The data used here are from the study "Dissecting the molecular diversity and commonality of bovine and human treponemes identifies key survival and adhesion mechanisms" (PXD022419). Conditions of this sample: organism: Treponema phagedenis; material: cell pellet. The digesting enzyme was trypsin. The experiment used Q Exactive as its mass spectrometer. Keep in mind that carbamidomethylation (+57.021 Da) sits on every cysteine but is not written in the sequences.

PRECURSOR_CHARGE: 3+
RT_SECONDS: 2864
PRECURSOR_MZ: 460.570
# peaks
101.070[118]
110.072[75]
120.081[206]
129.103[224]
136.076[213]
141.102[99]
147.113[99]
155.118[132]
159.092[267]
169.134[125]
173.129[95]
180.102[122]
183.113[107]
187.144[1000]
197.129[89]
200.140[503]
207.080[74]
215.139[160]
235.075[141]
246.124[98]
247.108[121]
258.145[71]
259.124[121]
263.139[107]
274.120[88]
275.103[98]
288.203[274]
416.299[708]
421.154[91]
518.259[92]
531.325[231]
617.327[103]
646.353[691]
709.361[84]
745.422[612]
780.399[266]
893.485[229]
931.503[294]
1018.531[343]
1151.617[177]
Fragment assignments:
mz,ion
129.10,y1-H2O
147.11,y1
159.09,imm W
187.14,a2
197.13,b2-H2O
200.14,y3-NH3++
207.08,int M(+15.99)S-CO
215.14,b2
235.08,int M(+15.99)S
246.12,int SW-CO
274.12,int SW
416.30,y3
421.15,int M(+15.99)SW
531.33,y4
646.35,y5
745.42,y6
931.50,y7
1018.53,y8
Peptide candidates:
- TLM(+15.99)SWVDDIRK [99%]
PTMs: oxidation on M3 | Backbone bonds with an ion: 8 of 10 | From protein: Pyruvate, phosphate dikinase (ppdK, A0A0B7GVS2) | Order taken from the database: T1-L2, I9-R10